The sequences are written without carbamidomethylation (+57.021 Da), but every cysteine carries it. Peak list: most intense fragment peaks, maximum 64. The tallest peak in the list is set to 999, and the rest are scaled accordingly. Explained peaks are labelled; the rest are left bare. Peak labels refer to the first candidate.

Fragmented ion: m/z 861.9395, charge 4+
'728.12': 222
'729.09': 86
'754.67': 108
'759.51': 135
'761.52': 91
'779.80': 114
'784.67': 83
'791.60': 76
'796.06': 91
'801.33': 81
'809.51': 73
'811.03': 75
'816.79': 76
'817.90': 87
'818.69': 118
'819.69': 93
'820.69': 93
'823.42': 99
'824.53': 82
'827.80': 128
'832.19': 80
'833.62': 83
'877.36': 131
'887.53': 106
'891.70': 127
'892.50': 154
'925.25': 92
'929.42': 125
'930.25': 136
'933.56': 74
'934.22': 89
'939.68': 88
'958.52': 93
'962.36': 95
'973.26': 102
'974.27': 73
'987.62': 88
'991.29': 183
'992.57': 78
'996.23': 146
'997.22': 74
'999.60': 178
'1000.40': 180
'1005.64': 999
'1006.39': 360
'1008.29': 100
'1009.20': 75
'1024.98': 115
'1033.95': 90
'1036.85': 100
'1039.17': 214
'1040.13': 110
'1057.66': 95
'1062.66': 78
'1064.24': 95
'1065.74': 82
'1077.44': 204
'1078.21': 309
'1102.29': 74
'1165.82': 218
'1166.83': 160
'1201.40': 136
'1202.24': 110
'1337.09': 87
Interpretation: no peptide assigned
Neutral mass: 3443.729 Da

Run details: Experimental condition: organism: Mus musculus gut microbiota; material: stool; treatment: 15N-labelled diet; mixture: labelled sample plus unlabelled day 0 reference. Digest: trypsin. The mass spectrometer used was LTQ Orbitrap Elite, with CID as the fragmentation method. The fragment scans are low resolution (about ±0.5 m/z).